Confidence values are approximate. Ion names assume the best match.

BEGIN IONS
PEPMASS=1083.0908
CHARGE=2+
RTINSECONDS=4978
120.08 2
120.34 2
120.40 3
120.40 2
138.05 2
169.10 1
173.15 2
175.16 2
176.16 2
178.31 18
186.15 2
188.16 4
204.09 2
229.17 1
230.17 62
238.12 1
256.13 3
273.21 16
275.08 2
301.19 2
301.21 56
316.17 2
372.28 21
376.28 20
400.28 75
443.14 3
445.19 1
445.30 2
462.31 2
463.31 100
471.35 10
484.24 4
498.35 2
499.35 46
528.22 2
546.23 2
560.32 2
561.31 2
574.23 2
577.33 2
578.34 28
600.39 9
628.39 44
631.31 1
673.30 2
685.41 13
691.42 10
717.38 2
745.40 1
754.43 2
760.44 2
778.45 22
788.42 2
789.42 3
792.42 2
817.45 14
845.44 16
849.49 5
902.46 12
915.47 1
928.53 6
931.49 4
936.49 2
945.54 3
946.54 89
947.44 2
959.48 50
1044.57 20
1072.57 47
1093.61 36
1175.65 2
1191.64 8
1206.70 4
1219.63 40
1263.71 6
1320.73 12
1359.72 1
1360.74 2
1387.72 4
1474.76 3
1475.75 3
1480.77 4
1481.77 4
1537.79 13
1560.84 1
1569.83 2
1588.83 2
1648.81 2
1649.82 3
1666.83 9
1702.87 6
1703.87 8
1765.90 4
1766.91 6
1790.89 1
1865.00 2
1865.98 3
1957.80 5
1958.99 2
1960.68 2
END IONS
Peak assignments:
120.08,F immonium
169.10,internal-PA
230.17,tag ion
238.12,internal-PAS-H2O
256.13,internal-PAS
273.21,a1+
275.08,internal-GC[+57.0215]G
301.21,b1+
316.17,internal-FPA
372.28,a2+
376.28,y1+
400.28,b2+
445.30,y2-H2O+
463.31,y2+
471.35,a3+
484.24,internal-PASID
499.35,b3+
560.32,y3-H2O+
561.31,y3-NH3+
578.34,y3+
600.39,a4+
628.39,b4+
685.41,b5+
691.42,y4+
760.44,y5-H2O+
778.45,y5+
817.45,a6+
845.44,b6+
849.49,y6+
902.46,b7+
928.53,y7-H2O+
931.49,a8+
946.54,y7+
959.48,b8+
1044.57,a9+
1072.57,b9+
1093.61,y8+
1191.64,a10+
1206.70,y9+
1219.63,b10+
1263.71,y10+
1320.73,y11+
1359.72,a12+
1387.72,b12+
1474.76,b13+
1475.75,b13+ isotope
1480.77,y12+
1481.77,y12+ isotope
1537.79,y13+
1569.83,b14-H2O+
1648.81,y14-H2O+
1649.82,y14-NH3+
1666.83,y14+
1702.87,b15+
1703.87,b15+ isotope
1765.90,y15+
1766.91,y15+ isotope
Peptide: [+229.1629]-AVVEGC[+57.0215]GGIFPASIDSK[+229.1629] [99%]
Mods: a TMT 6/10/11-plex tag on the N-terminus, carbamidomethylation on C6 and a TMT 6/10/11-plex tag on K17 | Calculated monoisotopic mass: 2164.1604 Da | Mass error: +3.1 ppm | Matched intensity: 90% | Bond coverage: 16 of 16 | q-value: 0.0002 | Measured neutral mass: 2164.167 Da

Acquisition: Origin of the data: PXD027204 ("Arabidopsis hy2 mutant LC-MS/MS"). Sample organism: Arabidopsis thaliana. Conditions of this sample: strain: Col-4; material: seedlings; genotype: wild type; medium: half-strength Murashige and Skoog, 1% sucrose, agar; fraction: 5. Protease: trypsin. The fragmentation method was HCD, and the measurements were made on Orbitrap Fusion Lumos.